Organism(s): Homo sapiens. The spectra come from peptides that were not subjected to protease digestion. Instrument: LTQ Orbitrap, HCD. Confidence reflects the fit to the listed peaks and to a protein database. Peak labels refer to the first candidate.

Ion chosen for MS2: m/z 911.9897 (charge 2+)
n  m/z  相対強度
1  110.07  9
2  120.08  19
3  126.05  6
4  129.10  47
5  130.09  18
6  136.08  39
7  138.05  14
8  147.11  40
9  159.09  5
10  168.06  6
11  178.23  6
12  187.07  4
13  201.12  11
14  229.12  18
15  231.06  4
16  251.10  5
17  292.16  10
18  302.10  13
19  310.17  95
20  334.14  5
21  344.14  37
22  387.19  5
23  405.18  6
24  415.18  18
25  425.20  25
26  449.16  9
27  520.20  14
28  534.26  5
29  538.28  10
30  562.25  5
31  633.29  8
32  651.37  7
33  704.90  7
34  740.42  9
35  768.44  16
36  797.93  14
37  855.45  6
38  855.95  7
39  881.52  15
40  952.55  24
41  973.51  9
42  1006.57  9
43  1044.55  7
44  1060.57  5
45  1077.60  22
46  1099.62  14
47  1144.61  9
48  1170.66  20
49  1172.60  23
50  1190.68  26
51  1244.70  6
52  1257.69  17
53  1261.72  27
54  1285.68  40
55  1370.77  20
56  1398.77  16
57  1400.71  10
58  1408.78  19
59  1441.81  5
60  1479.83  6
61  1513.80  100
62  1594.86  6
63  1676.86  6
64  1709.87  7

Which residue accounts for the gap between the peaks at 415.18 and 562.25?
The two peaks differ by 147.07; this matches phenylalanine (F), residue mass 147.07.

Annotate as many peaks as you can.
120.08 = Imm-F | 129.10 = y(1)-H2O | 130.09 = y(1)-NH3 | 136.08 = Imm-Y | 147.11 = y(1) | 187.07 = internal DA | 201.12 = a(2) | 229.12 = b(2) | 231.06 = internal DD | 292.16 = y(2)-H2O | 302.10 = internal DDA | 310.17 = y(2) | 334.14 = internal DAF | 344.14 = b(3) | 387.19 = a(4) | 405.18 = internal DAFA | 415.18 = b(4) | 425.20 = y(3) | 449.16 = internal DDAF | 534.26 = a(5) | 538.28 = y(4) | 562.25 = b(5) | 633.29 = b(6) | 651.37 = y(5) | 704.90 = y(12)++ | 740.42 = y(13)++ | 797.93 = y(14)++ | 855.45 = y(15)++ | 855.95 = y(15)++ M+1 | 973.51 = b(9) | 1006.57 = y(8) | 1044.55 = b(10) | 1060.57 = y(9)-NH3 | 1077.60 = y(9) | 1144.61 = a(11) | 1172.60 = b(11) | 1190.68 = y(10) | 1244.70 = y(11)-NH3 | 1257.69 = a(12) | 1261.72 = y(11) | 1285.68 = b(12) | 1370.77 = a(13) | 1398.77 = b(13) | 1408.78 = y(12) | 1479.83 = y(13) | 1513.80 = b(14) | 1594.86 = y(14) | 1676.86 = b(15) | 1709.87 = y(15)

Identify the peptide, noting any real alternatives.
IDDAFALARAQLLDYK
Confidence in the match: 99%

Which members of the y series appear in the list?
y1, y2, y3, y4, y5, y8, y9, y10, y11, y12, y13, y14 and y15.

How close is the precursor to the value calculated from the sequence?
The m/z should be 911.9885 in theory, so the error is +1.3 ppm.

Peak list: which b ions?
b2, b3, b4, b5, b6, b9, b10, b11, b12, b13, b14 and b15.

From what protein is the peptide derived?
Glutamyl aminopeptidase (ENPEP, Q07075), residues 659 to 674.